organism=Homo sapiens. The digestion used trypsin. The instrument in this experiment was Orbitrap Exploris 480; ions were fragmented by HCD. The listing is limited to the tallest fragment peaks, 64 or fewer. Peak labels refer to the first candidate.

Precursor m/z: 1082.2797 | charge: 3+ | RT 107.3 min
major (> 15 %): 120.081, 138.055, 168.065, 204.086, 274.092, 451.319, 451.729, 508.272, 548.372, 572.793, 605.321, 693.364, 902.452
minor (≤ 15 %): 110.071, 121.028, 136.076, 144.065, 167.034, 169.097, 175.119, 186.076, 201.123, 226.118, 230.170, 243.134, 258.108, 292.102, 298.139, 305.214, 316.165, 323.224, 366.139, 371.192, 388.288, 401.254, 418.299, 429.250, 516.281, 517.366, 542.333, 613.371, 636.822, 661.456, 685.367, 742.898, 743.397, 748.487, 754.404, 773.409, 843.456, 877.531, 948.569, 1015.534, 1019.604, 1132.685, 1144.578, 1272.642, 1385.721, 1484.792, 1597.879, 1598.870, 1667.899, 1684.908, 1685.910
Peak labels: y_1 at 451.319, y_2 at 548.372, y_3 at 661.456, y_4 at 748.487, y_5 at 877.531, y_6 at 948.569, y_7 at 1019.604, y_8 at 1132.685, b_3 at 605.321, b_5 at 773.409, b_6 at 902.452, b_7 at 1015.534, b_8 at 1144.578, b_9 at 1272.642, b_10 at 1385.721, b_11 at 1484.792, b_12 at 1597.879, b_13 at 1684.908, int(PA) at 169.097, int(LS) at 201.123, int(EL) at 243.134, int(EQ) at 258.108, int(PAE) at 298.139, int(PAF) at 316.165, int(LEQ) at 371.192, int(PAFI) at 429.250, int(PAFIL) at 542.333, int(PAFILA) at 613.371, imm(F) at 120.081, intact tag at 305.214, b_12+i at 1598.870, b_13+i at 1685.910
Rank 1: [TMTpro]-NADPAELEQIVLSPAFILAAESLPK[TMTpro]
Chance of being right: 99%
Modifications: a TMTpro tag on the N-terminus and a TMTpro tag on K25
Monoisotopic mass: 3243.8252 Da
Bond coverage: 18 of 24
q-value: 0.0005
Protein: Collagen alpha-3(VI) chain (COL6A3, P12111)
Species: Homo sapiens
Observed mass: 3243.817 Da
Residues the ladder does not order: N1-D3, P4-A5, P14-I17